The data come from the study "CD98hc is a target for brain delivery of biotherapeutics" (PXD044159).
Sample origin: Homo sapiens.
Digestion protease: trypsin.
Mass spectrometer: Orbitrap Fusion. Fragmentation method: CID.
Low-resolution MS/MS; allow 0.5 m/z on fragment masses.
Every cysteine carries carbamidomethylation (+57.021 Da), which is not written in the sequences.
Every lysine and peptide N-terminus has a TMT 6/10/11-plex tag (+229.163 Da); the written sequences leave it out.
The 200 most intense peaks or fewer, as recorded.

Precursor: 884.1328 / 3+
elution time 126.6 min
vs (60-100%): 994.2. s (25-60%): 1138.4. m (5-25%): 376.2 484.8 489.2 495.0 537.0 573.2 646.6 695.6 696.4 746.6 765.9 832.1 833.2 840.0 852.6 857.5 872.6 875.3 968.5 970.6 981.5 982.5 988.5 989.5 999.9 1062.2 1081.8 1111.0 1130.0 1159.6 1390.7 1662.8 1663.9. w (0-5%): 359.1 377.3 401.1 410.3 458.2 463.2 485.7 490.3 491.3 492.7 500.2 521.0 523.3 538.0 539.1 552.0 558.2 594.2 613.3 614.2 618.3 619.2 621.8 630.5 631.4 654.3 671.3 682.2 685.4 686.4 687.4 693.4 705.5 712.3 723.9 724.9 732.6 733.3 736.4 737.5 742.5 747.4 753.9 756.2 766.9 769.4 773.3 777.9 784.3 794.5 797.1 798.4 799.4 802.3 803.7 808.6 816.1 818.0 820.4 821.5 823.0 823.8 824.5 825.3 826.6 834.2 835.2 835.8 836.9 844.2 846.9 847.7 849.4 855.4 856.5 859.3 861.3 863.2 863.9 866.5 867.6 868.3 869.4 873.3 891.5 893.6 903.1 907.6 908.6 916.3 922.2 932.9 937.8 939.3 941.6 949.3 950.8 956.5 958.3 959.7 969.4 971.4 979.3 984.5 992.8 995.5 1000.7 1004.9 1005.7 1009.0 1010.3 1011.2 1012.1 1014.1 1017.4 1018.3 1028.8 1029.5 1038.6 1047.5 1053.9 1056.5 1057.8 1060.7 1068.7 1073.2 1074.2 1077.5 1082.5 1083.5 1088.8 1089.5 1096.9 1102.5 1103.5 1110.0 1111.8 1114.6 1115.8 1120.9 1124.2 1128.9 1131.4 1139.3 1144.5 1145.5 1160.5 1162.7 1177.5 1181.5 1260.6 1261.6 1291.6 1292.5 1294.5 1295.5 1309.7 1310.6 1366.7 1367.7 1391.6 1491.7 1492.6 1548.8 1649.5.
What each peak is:
- y1 +K, 376.2
- y2 +I, 489.2
- y3 +E, 618.3
- y4 +D, 733.3
- y5 +S, 820.4
- y7 +PA, 988.5
- y8 +N, 1102.5
- y9 +G, 1159.6
- y10 +T, 1260.6
- b3 +EQA, 558.2
- b5 +PN, 769.4
- b7 +LV, 981.5
- b8 +Y, 1144.5
- b9 +M(ox), 1291.6
- b9++, 646.6
- b10 +V, 1390.7
- b11 +T, 1491.7
- b11++, 746.6
- b12 +G, 1548.8
- b13 +N, 1662.8
- b18++, 1081.8
- b19++ +I, 1138.4
- y1 isotope, 377.3
- y2 isotope, 490.3
- y3 isotope, 619.2
- b7 isotope, 982.5
- y7 isotope, 989.5
- y8 isotope, 1103.5
- y9 isotope, 1160.5
- y10 isotope, 1261.6
- b9 isotope, 1292.5
- b10 isotope, 1391.6
- b11 isotope, 1492.6
- b13 isotope, 1663.9
Likeliest peptide: EQAPNLVYM(ox)VTGNPASDEIK
Confidence in the match: high, 99%
Elemental formula: C110[13C]8H190N26[15N]2O38S; Calculated monoisotopic mass: 2649.3726 Da; Precursor mass error: +1.5 ppm; Intensity explained: 29%; Bond coverage: 14 of 19; Organism: Homo sapiens; Precursor neutral mass: 2649.377 Da; Residues the ladder does not order: E1-A3, P4-N5, L6-V7, P14-A15